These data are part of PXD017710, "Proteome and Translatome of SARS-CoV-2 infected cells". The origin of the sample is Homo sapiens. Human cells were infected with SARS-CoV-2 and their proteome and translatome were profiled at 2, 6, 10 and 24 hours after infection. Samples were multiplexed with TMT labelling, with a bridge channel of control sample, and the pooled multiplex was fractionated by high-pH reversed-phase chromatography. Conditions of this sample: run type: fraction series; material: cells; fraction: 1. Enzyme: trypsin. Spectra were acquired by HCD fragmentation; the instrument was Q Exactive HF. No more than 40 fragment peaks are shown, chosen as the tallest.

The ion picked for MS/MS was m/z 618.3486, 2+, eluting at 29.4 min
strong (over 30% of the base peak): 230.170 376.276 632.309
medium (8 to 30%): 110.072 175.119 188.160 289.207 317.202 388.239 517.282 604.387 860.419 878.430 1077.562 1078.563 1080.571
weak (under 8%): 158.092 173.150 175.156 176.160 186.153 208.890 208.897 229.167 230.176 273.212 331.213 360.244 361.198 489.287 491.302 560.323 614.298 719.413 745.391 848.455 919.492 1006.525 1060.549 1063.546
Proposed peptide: (tmt)-SAEDLDK(tmt) - very strong, 99%
Modifications: a TMT 6/10/11-plex tag on the N-terminus and a TMT 6/10/11-plex tag on K7 | Calculated monoisotopic mass: 1234.6811 Da | Error: +1.3 ppm | Backbone bonds with an ion: 6 of 6
Assigned peaks: 376.276 is y_1 +K(tmt); 491.302 is y_2 +D; 604.387 is y_3 +L; 719.413 is y_4 +D; 848.455 is y_5 +E; 919.492 is y_6 +A; 317.202 is b_1 +(tmt)-S; 388.239 is b_2 +A; 517.282 is b_3 +E; 632.309 is b_4 +D; 745.391 is b_5 +L; 860.419 is b_6 +D; 614.298 is b_4-H2O; 289.207 is a_1; 360.244 is a_2; 489.287 is a_3; 230.170 is whole tag